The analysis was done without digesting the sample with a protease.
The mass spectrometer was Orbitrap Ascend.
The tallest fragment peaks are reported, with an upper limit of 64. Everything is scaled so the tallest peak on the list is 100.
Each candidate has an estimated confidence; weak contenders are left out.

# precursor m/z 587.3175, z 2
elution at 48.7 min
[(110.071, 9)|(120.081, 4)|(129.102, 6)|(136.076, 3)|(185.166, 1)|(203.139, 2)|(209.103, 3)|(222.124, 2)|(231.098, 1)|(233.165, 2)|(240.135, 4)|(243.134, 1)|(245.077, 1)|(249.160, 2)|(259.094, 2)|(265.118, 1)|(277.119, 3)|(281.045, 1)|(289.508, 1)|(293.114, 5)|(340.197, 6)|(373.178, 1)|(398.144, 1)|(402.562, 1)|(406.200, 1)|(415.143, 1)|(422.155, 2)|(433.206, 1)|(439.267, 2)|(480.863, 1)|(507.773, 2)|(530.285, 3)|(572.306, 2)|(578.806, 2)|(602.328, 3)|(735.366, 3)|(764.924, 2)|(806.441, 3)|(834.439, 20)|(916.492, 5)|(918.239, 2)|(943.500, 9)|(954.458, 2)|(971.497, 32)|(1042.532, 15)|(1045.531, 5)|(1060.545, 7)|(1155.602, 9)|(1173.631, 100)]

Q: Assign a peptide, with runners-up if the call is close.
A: KESQVYVHAL (confidence 99%)

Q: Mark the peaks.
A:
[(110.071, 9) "H immonium"|(120.081, 4) "n/a"|(129.102, 6) "n/a"|(136.076, 3) "Y immonium"|(185.166, 1) "n/a"|(203.139, 2) "y2"|(209.103, 3) "n/a"|(222.124, 2) "n/a"|(231.098, 1) "n/a"|(233.165, 2) "n/a"|(240.135, 4) "b2-H2O"|(243.134, 1) "n/a"|(245.077, 1) "n/a"|(249.160, 2) "n/a"|(259.094, 2) "n/a"|(265.118, 1) "n/a"|(277.119, 3) "n/a"|(281.045, 1) "n/a"|(289.508, 1) "n/a"|(293.114, 5) "n/a"|(340.197, 6) "y3"|(373.178, 1) "n/a"|(398.144, 1) "n/a"|(402.562, 1) "n/a"|(406.200, 1) "n/a"|(415.143, 1) "n/a"|(422.155, 2) "n/a"|(433.206, 1) "n/a"|(439.267, 2) "y4"|(480.863, 1) "n/a"|(507.773, 2) "n/a"|(530.285, 3) "n/a"|(572.306, 2) "b5"|(578.806, 2) "p-NH3^2"|(602.328, 3) "y5"|(735.366, 3) "b6"|(764.924, 2) "n/a"|(806.441, 3) "a7"|(834.439, 20) "b7"|(916.492, 5) "y8"|(918.239, 2) "n/a"|(943.500, 9) "a8"|(954.458, 2) "b8-NH3"|(971.497, 32) "b8"|(1042.532, 15) "b9"|(1045.531, 5) "y9"|(1060.545, 7) "n/a"|(1155.602, 9) "n/a"|(1173.631, 100) "p"]

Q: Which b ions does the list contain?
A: b5, b6, b7, b8 and b9.